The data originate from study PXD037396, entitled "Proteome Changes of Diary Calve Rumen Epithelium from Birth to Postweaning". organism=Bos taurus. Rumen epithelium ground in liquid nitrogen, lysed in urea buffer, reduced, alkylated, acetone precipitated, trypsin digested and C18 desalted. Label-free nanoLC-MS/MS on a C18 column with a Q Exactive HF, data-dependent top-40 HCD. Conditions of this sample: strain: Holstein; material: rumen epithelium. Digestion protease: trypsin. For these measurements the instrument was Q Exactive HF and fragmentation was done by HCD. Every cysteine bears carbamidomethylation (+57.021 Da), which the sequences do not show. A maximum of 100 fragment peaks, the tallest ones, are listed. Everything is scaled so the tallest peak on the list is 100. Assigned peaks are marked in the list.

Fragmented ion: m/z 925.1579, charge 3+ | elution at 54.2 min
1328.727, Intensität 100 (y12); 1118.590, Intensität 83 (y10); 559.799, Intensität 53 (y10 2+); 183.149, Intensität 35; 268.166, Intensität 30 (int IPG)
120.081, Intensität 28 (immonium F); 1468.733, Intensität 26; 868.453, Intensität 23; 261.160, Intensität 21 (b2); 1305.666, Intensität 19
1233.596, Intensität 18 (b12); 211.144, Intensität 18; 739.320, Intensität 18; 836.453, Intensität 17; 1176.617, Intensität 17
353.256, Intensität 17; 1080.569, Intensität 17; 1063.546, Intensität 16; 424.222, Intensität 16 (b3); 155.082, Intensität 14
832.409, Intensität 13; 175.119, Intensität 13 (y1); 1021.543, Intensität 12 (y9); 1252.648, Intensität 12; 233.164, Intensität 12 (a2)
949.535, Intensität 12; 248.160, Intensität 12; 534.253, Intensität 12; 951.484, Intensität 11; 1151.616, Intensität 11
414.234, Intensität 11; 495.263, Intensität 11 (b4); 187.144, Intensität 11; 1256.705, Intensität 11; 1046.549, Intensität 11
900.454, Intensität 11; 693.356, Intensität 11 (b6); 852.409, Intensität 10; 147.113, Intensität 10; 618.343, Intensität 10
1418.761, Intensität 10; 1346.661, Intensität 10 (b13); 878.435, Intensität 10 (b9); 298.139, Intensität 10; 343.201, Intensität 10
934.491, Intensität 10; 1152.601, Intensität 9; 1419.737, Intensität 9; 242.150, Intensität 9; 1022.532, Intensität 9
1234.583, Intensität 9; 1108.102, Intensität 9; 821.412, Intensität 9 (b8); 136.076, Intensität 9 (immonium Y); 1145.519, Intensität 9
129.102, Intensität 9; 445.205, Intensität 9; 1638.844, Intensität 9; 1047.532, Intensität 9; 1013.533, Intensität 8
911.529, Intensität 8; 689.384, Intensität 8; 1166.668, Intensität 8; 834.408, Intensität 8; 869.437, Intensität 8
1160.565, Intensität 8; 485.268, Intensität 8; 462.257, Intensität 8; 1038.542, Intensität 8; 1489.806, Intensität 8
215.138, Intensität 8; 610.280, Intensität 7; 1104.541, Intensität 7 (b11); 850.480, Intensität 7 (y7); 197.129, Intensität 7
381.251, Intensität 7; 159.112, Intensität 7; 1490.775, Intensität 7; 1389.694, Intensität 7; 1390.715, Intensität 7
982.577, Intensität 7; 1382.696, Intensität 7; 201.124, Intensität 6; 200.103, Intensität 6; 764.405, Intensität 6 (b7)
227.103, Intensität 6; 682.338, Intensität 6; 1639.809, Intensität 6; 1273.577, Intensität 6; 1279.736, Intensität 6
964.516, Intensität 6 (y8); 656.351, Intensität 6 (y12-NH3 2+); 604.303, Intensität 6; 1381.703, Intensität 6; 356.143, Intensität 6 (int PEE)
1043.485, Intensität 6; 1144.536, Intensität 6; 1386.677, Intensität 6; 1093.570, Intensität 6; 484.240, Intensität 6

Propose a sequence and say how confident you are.
LFYAPTAGGPEELVPIPGNTNYAILR, confident